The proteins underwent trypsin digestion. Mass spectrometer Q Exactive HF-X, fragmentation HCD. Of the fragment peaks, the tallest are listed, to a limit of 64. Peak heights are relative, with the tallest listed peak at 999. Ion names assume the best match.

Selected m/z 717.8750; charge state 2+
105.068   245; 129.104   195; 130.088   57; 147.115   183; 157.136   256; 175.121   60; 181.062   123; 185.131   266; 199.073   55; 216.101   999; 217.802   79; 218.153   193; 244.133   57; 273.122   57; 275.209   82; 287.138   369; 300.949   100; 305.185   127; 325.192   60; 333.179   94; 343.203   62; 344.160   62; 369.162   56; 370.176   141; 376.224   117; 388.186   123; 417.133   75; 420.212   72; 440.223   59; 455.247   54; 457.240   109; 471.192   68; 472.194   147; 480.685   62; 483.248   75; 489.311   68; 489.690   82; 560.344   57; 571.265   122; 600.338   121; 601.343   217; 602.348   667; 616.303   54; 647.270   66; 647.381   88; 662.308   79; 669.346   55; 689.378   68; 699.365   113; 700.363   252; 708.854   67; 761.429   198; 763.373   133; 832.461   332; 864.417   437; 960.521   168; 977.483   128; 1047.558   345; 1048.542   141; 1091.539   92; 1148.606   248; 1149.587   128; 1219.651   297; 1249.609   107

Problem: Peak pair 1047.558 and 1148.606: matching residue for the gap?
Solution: The gap amounts to 101.048; the matching residue is threonine (T) at residue mass 101.048.

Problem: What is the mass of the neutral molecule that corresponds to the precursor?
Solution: That works out to 1433.735 Da: (m/z − 1.00728) × 2.

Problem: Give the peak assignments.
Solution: 147.12 y1, 218.15 y2, 960.52 y9, 1047.56 y10, 1148.61 y11, 1219.65 y12, 216.10 b2, 287.14 b3, 388.19 b4, 647.27 b7, 129.10 y1-H2O, 130.09 y1-NH3, 199.07 b2-NH3, 370.18 b4-H2O

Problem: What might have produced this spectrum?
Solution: TNATSGN[+0.9840]LDRSVAK 85%; alternatively TNATSGNLDR[+0.9840]SVAK 10%

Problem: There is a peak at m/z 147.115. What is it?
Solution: The peak at m/z 147.115 belongs to y1, i.e. the last residue (K), charge 1+.

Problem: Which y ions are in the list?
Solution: y1, y2, y9, y10, y11 and y12.

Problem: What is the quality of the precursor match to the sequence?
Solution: The error is +17.0 ppm, given a calculated m/z of 717.8628.